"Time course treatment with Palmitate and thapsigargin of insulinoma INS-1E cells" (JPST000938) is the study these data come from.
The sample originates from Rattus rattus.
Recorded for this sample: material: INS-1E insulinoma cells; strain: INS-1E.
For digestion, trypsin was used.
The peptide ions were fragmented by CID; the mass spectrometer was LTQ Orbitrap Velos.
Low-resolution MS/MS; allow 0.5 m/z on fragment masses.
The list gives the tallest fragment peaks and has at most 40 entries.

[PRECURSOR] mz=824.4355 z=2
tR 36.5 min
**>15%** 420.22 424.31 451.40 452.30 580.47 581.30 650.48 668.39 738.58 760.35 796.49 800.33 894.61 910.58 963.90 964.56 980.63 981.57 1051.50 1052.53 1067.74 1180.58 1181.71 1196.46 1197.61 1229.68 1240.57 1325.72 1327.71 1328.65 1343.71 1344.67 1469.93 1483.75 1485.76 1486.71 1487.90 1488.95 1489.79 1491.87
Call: [+304.2054]-FESP[+15.9949]ESAEK[+304.2054] (confidence 70%)
Ion assignments: 451.40: y1, 580.47: y2, 738.58: y4, 980.63: y6, 1067.74: y7, 1196.46: y8, 581.30: b2, 668.39: b3, 910.58: b5, 1197.61: b8, 650.48: b3-H2O, 1180.58: b8-NH3, 424.31: a1, 981.57: y6 isotope